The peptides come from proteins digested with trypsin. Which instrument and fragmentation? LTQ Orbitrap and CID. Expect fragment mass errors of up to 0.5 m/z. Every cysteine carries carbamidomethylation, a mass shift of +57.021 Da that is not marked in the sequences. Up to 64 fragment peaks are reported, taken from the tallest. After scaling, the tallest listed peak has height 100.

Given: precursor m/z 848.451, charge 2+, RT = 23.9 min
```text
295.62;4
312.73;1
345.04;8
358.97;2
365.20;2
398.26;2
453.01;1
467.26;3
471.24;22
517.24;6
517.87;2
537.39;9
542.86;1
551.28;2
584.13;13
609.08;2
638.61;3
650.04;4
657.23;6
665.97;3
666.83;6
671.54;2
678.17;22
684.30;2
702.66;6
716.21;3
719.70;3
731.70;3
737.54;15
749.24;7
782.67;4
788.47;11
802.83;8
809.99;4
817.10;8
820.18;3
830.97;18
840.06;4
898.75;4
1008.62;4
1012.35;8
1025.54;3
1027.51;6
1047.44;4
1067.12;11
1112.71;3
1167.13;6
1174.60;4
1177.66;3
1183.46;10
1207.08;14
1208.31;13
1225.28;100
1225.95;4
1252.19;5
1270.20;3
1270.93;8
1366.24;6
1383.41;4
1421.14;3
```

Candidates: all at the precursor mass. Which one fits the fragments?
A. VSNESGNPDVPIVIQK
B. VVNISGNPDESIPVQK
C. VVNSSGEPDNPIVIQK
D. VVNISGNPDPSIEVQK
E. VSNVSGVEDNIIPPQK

Answer: B
Ion matches (b and y): 2 for A, 13 for B, 3 for C, 7 for D and 0 for E.

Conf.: very high, 99%
Assignments:
| m/z | ion |
|---|---|
| 398.26 | a4 |
| 471.24 | y4 |
| 584.13 | y5 |
| 684.30 | b7 |
| 749.24 | y14 2+ |
| 1012.35 | y9 |
| 1025.54 | b10 |
| 1183.46 | y11 |
| 1225.28 | b12 |